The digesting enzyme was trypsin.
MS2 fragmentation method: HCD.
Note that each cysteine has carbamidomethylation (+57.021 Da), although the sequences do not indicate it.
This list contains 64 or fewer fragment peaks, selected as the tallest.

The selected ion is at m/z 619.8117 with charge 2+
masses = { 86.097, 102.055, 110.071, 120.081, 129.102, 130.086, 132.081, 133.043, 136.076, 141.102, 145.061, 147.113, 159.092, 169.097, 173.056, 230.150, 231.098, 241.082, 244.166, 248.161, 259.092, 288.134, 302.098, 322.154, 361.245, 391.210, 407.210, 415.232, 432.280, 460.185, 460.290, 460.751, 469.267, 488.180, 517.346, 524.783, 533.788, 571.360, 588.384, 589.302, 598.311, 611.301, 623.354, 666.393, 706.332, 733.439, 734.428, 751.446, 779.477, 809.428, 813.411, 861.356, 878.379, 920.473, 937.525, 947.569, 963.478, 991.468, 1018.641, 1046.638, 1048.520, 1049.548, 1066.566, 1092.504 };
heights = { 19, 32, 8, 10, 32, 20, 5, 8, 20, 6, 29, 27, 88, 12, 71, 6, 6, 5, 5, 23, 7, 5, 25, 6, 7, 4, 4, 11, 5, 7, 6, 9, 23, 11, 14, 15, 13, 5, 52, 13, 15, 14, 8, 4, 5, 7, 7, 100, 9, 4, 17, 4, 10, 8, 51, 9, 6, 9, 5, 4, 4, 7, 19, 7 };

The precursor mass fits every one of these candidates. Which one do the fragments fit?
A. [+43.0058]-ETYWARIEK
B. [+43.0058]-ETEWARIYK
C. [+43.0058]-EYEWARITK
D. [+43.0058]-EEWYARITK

Answer: D ([+43.0058]-EEWYARITK). Number of matched b and y ions: 6 for A, 5 for B, 11 for C and 16 for D.

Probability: 99%
Fragment ions:
147.11,y1 +K
248.16,y2 +T
361.25,y3 +I
517.35,y4 +R
588.38,y5 +A
751.45,y6 +Y
937.53,y7 +W
469.27,y7^2
1066.57,y8 +E
533.79,y8^2
173.06,b1 +[+43.0058]-E
302.10,b2 +E
488.18,b3 +W
878.38,b6 +YAR
991.47,b7 +I
1092.50,b8 +T
129.10,y1-H2O
130.09,y1-NH3
230.15,y2-H2O
571.36,y5-NH3
733.44,y6-H2O
460.75,y7-NH3^2
1049.55,y8-NH3
524.78,y8-H2O^2
861.36,b6-NH3
145.06,a1
460.19,a3
611.30,parent-NH3^2
391.21,internal YAR
86.10,immonium L/I
102.06,immonium E
136.08,immonium Y
159.09,immonium W
Probable second peptide in the scan: GLRPLELPAVPATEPGNK (3+), giving y4 415.23, b6 666.39, b7 779.48, y8 813.41, b9 947.57, b10 1046.64